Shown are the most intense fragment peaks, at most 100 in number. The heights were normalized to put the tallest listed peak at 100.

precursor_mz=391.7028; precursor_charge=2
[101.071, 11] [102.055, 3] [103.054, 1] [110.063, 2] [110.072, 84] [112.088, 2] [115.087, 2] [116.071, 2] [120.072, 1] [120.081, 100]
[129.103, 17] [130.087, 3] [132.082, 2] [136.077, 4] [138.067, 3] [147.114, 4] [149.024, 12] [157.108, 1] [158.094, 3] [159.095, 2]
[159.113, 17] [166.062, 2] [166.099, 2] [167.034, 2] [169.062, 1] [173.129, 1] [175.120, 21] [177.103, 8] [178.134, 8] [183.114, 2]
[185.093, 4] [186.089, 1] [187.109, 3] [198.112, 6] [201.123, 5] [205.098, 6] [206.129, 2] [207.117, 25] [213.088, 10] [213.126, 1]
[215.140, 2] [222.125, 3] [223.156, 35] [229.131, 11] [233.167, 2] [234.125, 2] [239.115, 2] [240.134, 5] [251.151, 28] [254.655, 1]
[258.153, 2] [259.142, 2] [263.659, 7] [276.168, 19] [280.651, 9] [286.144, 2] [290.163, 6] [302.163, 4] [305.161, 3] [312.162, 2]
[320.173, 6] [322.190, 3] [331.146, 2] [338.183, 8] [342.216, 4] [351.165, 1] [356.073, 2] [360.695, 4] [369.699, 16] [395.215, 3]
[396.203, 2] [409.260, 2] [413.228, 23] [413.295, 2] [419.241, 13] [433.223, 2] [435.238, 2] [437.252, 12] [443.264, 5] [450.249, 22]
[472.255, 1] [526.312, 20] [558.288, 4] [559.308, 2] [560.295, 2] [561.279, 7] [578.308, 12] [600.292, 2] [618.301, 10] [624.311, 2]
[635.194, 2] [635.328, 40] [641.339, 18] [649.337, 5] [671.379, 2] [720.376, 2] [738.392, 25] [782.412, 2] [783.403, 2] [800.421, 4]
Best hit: FGQGAFR [0.98]
Share of listed intensity explained: 30% | From protein: Mitochondrial hydrolase YKR070W (YKR070W, P36151) | Protein positions: 218-224 | Precursor neutral mass: 781.391 Da
Fragment ions: 101.071: immonium Q, 112.088: immonium R-NH3, 120.081: immonium F, 157.108: y1-H2O, 158.094: y1-NH3, 175.120: y1, 177.103: a2, 205.098: b2, 305.161: a3, 322.190: y2, 433.223: y4-NH3, 450.249: y4, 561.279: y5-NH3, 578.308: y5, 618.301: y6-NH3, 635.328: y6
Probable co-eluting peptide: HISVPDLHTR, 3+, precursor 392.22. Ions: 251.151: b2, 276.168: y2, 338.183: b3, 413.228: y3, 437.252: b4, 526.312: y4, 641.339: y5, 649.337: b6, 738.392: y6

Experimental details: The sample comes from Saccharomyces cerevisiae. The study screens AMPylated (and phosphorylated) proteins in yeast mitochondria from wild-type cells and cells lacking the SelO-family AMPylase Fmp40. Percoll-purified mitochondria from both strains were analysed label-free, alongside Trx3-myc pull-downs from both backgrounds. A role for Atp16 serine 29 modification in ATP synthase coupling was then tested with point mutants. Recorded for this sample: material: mitochondria; genotype: fmp40 deletion; method: Orbitrap Exploris 480, DDA positive mode. Digestion protease: trypsin. Method used for fragmentation: HCD.